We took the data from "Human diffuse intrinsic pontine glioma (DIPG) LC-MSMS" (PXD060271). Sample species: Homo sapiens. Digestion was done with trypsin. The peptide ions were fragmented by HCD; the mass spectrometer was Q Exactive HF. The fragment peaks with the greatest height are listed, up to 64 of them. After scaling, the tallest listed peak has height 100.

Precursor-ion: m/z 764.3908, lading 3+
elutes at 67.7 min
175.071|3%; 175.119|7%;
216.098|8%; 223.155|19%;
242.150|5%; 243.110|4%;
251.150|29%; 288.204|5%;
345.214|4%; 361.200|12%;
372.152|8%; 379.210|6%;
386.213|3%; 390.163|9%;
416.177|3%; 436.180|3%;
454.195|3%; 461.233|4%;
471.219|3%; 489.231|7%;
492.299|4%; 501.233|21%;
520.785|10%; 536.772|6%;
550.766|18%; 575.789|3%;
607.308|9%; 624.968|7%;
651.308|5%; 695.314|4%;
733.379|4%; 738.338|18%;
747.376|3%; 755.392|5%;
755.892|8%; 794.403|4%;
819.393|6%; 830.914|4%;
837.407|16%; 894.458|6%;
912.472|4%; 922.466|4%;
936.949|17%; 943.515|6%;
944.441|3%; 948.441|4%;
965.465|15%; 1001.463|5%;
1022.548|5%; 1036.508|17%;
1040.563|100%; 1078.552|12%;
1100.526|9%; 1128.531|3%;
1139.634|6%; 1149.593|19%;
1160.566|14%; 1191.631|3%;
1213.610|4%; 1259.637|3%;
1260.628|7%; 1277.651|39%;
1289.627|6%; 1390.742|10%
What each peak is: y(1) (175.12), y(6) (651.31), y(7) (738.34), y(8) (837.41), y(9) (965.47), y(10) (1078.55), y(11) (1191.63), b(2) (243.11), b(3) (372.15), b(7)++ (416.18), b(8) (944.44), b(9) (1001.46), b(9)++ (501.23), b(10) (1100.53), b(10)++ (550.77), b(11) (1213.61), b(11)++ (607.31), y(8)-H2O (819.39), y(9)-NH3 (948.44), b(17)-H2O++ (912.47), internal-ALG (242.15), internal-SNST (390.16)
Sequence: NQEHHNALGVILQVSSNSTSR (99%)
PTMs: none
Elemental formula: C94H155N33O34
Matched intensity: 30%
Bond coverage: 12 of 20
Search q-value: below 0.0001
Protein match: Superkiller complex protein 2 (SKIC2, Q15477)
Residues: 849-869
Observed mass: 2290.151 Da
Order not shown by the fragments: N1-Q2, H4-A7, S16-S20